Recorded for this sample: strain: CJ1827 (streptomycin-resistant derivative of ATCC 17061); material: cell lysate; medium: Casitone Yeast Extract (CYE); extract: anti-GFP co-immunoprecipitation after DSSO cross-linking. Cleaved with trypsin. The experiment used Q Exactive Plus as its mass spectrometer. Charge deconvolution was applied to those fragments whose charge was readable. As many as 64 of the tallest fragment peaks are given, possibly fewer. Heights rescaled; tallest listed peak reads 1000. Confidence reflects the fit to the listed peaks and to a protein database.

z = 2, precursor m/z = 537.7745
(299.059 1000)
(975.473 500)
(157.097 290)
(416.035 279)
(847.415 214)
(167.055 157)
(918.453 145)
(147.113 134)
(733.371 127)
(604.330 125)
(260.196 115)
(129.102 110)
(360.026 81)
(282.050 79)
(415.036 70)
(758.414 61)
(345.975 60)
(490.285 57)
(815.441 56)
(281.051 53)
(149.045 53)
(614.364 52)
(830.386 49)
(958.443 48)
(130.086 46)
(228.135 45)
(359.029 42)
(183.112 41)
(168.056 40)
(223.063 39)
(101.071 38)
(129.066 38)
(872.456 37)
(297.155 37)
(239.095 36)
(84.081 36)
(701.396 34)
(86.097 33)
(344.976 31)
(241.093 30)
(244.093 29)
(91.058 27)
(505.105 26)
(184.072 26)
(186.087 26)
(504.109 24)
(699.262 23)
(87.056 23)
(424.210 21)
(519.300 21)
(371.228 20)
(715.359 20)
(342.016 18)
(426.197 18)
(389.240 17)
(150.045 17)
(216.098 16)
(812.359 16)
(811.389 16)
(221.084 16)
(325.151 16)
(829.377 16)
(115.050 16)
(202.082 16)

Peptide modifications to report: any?
None to report.

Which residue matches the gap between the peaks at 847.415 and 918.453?
It works out to 71.038, which fits alanine (A) (residue mass 71.037).

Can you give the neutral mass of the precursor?
Neutral mass: 1073.534 Da; formula: (m/z − 1.00728) × 2.

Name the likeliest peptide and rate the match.
VGANENTEIK, 0.99

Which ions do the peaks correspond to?
84.08 is immonium K-NH3, 86.10 is immonium L/I, 87.06 is immonium N, 101.07 is internal GA-CO, 129.07 is internal GA, 129.10 is a2, 130.09 is y1-NH3, 147.11 is y1, 157.10 is b2, 186.09 is internal AN, 216.10 is internal NT, 228.14 is b3, 244.09 is internal NE, 260.20 is y2, 325.15 is b4-NH3, 371.23 is y3-H2O, 389.24 is y3, 424.21 is y7(2+), 490.29 is y4, 604.33 is y5, 715.36 is y6-H2O, 733.37 is y6, 830.39 is y7-NH3, 847.42 is y7, 918.45 is y8, 958.44 is y9-NH3, 975.47 is y9

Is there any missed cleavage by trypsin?
It has none.

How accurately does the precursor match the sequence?
-0.8 ppm, based on a calculated m/z of 537.7749.